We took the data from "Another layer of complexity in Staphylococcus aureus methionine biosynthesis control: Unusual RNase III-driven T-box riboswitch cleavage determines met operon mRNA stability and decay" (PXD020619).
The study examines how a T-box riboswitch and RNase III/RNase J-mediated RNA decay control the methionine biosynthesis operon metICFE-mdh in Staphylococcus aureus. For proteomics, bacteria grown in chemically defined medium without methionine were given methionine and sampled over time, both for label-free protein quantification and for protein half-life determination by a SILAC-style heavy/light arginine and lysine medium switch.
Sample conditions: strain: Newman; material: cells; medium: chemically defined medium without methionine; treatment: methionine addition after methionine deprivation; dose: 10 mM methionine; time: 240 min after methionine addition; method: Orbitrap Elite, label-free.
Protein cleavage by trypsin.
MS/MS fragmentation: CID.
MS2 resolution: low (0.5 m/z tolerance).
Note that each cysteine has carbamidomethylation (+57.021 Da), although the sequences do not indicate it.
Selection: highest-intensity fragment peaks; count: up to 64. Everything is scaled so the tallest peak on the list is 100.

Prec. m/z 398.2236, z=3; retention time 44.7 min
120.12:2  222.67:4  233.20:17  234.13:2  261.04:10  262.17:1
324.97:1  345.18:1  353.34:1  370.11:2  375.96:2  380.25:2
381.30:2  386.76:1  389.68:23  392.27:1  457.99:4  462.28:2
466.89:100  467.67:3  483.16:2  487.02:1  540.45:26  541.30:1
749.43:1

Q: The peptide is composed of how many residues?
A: Length: 11 residues.

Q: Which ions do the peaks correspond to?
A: 466.89 = y_9++, 540.45 = y_10++, 261.04 = b_2, 457.99 = y_9-H2O++, 233.20 = a_2

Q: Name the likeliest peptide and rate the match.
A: LFGLKEETGAK
Conf.: 99%

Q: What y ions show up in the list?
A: y9 and y10.

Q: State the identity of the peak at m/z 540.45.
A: mz=540.45; ion=y_10++; description=the last 10 residues (FGLKEETGAK), charge 2+

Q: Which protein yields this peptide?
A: S-adenosylmethionine:tRNA ribosyltransferase-isomerase (queA, A6QHI2), residues 68 to 78.

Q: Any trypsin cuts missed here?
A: Yes, 1; the enzyme did not cut after K5.